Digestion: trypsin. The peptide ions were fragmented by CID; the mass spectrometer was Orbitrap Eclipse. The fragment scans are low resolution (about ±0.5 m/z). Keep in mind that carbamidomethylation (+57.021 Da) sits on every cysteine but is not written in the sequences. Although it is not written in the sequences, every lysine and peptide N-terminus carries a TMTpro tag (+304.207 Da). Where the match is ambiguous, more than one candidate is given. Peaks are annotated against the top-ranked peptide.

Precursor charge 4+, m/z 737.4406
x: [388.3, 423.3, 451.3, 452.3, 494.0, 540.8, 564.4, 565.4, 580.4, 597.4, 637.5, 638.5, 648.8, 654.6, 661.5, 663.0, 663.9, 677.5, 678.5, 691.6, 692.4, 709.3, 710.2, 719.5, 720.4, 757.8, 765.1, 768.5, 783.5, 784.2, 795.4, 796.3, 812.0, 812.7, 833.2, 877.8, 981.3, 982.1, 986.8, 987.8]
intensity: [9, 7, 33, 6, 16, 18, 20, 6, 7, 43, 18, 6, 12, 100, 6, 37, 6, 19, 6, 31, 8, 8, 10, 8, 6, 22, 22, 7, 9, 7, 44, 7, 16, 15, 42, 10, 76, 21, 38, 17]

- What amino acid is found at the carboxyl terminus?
  Lysine, written K.

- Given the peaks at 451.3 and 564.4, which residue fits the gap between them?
  Spacing 113.1 -> leucine or isoleucine (L/I), residue mass 113.1.

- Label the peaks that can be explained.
  y1 at 451.3 | y2 at 564.4 | y3 at 677.5 | y6 at 986.8 | y6²⁺ at 494.0 | y7²⁺ at 710.2 | y8²⁺ at 783.5 | y9²⁺ at 812.0 | y10²⁺ at 877.8 | b7²⁺ at 540.8 | b8²⁺ at 597.4 | b9²⁺ at 663.0 | b10²⁺ at 691.6 | b11²⁺ at 765.1 | b12²⁺ at 981.3 | y2 iso1 at 565.4 | y3 iso1 at 678.5 | y6 iso1 at 987.8

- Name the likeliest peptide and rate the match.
  FDDPGLMLMGFKPLVLLK
P(correct): 0.99